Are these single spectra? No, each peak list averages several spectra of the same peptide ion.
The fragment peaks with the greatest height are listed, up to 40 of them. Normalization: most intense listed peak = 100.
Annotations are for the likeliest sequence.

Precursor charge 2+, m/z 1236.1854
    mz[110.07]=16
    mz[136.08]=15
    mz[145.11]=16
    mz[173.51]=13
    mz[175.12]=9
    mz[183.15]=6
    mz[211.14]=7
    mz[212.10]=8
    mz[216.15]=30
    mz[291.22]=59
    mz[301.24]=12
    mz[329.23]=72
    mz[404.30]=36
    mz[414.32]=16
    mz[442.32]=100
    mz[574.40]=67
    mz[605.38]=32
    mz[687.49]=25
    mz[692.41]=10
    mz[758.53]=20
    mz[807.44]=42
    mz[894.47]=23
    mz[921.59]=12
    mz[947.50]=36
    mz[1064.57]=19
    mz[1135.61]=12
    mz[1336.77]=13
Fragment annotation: 291.22 -> y1 +K(itraq4) | 404.30 -> y2 +L | 574.40 -> y4 +GL | 687.49 -> y5 +I | 758.53 -> y6 +A | 921.59 -> y7 +Y | 1336.77 -> y12 | 216.15 -> b1 +(itraq4)-A | 329.23 -> b2 +I | 442.32 -> b3 +L | 605.38 -> b4 +Y | 692.41 -> b5 +S | 807.44 -> b6 +D | 894.47 -> b7 +S | 1064.57 -> b9 +AV | 1135.61 -> b10 +A | 947.50 -> b8-H2O | 301.24 -> a2 | 414.32 -> a3 | 136.08 -> Y immonium | 145.11 -> whole tag
Rank 1: (itraq4)-AILYSDSAVAGESAAYAIGLLK(itraq4)
Confidence in the match: firm, 99%
Chemical formula: C107[13C]6H183N25[15N]2O34
Intensity explained: 92%
Bonds covered: 15 of 21
Order not shown by the fragments: A8-V9, G11-A15, G19-L20

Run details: The sample is from Plasmodium falciparum. Fragmentation used: HCD.